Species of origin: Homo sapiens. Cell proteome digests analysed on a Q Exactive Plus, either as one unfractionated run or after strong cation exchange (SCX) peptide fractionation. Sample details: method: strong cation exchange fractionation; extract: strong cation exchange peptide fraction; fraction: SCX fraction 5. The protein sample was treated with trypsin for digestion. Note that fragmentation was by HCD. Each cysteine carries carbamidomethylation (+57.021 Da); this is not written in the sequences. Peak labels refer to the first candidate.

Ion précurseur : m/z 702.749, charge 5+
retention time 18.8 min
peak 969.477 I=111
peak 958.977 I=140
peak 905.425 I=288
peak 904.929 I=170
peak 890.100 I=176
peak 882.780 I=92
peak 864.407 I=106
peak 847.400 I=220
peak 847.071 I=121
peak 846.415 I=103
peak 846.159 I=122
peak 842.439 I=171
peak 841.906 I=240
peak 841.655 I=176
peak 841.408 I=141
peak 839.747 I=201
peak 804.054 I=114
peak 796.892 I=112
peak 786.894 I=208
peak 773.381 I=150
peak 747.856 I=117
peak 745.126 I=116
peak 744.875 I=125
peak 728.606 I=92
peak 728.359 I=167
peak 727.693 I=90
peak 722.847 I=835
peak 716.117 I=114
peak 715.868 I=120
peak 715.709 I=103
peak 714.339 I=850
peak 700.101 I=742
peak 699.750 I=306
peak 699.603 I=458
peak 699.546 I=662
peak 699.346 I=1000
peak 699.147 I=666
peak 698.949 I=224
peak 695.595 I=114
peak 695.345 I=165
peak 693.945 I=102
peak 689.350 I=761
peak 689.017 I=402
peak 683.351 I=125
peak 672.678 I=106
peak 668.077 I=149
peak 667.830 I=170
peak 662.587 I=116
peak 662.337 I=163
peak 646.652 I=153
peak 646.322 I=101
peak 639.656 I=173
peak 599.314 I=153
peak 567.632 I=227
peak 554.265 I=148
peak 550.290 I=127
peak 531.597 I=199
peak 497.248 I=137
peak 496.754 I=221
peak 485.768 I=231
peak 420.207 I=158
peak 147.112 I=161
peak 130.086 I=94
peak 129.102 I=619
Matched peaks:
147.112 y_1 +K
420.207 y_4 +SGE
864.407 y_8
496.754 y_9²⁺ +K
554.265 y_10²⁺ +D
796.892 y_14²⁺
531.597 y_14³⁺
904.929 y_16²⁺ +TD
646.322 y_17³⁺ +K
689.017 y_18³⁺ +K
804.054 y_21³⁺ +TED
847.071 y_22³⁺ +E
599.314 b_5
714.339 b_6 +D
842.439 b_7 +K
485.768 b_8²⁺ +K
550.290 b_9²⁺ +E
722.847 b_12²⁺ +TED
786.894 b_13²⁺ +K
567.632 b_14³⁺ +K
958.977 b_16²⁺ +TD
639.656 b_16³⁺
672.678 b_17³⁺ +V
839.747 b_21³⁺
129.102 y_1-H2O
130.086 y_1-NH3
698.949 parent-H2O⁵⁺
699.147 parent-NH3⁵⁺
646.652 y_17³⁺+i
689.350 y_18³⁺+i
699.346 parent-NH3⁵⁺+i
699.546 parent-NH3⁵⁺+2i
699.750 parent-NH3⁵⁺+3i
847.400 y_22³⁺+i
905.425 y_16²⁺+i
Sequences that fit:
1. ARIEEDKKETEDKKTDVKEEDKSKDNSGEK picked at isotope +1 (0.90)
Modified residues: none
Molecular formula: C143H242N42O60
Theoretical neutral mass: 3507.7176 Da
Intensity explained: 68%
Bond coverage: 15 of 29
From protein: Histone deacetylase 2 (HDAC2, Q92769)
Position in protein: 445-474
Species: Homo sapiens